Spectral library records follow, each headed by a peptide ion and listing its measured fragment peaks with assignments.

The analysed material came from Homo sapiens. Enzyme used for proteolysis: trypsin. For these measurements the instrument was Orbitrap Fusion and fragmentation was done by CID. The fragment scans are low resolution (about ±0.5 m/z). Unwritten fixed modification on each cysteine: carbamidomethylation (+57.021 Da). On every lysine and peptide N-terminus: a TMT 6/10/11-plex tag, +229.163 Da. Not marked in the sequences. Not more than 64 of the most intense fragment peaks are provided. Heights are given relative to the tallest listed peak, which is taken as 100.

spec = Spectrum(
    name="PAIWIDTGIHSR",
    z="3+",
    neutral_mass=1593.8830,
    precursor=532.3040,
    data=[(230.2, 9), (247.1, 20), (262.2, 11, "y2"), (285.1, 8, "y5²⁺"), (300.5, 6), (335.8, 38, "y6²⁺"), (349.2, 12), (358.5, 9), (376.3, 26), (377.3, 9), (384.3, 7, "y7-H2O²⁺"), (393.3, 15, "y7²⁺"), (394.2, 23), (398.2, 7, "b2"), (399.1, 29, "y3"), (400.4, 18), (415.2, 8), (417.2, 14), (428.4, 9), (433.8, 7), (447.5, 18), (450.2, 17, "y8²⁺"), (464.5, 9), (474.2, 7), (483.5, 6), (488.3, 6), (497.1, 13), (504.2, 7), (505.2, 13), (507.5, 9), (511.3, 51, "b3"), (512.4, 24), (514.1, 28, "b7²⁺"), (515.2, 14), (517.3, 10), (518.4, 8), (519.9, 78), (523.6, 100), (526.4, 52, "p-H2O³⁺"), (541.1, 7), (554.5, 8), (567.7, 15), (569.3, 27, "y5"), (570.2, 8, "y5 isotope"), (571.3, 20), (600.9, 16), (617.5, 16), (626.5, 15), (663.7, 8), (667.5, 16, "b10²⁺"), (670.3, 44, "y6"), (671.3, 8, "y6 isotope"), (697.4, 69, "b4"), (698.7, 17), (719.0, 31), (720.5, 20), (767.3, 7, "y7-H2O"), (785.2, 51, "y7"), (786.5, 15), (810.3, 15), (817.3, 39), (818.4, 14), (898.2, 7), (925.3, 20)]
)
Certainty: firm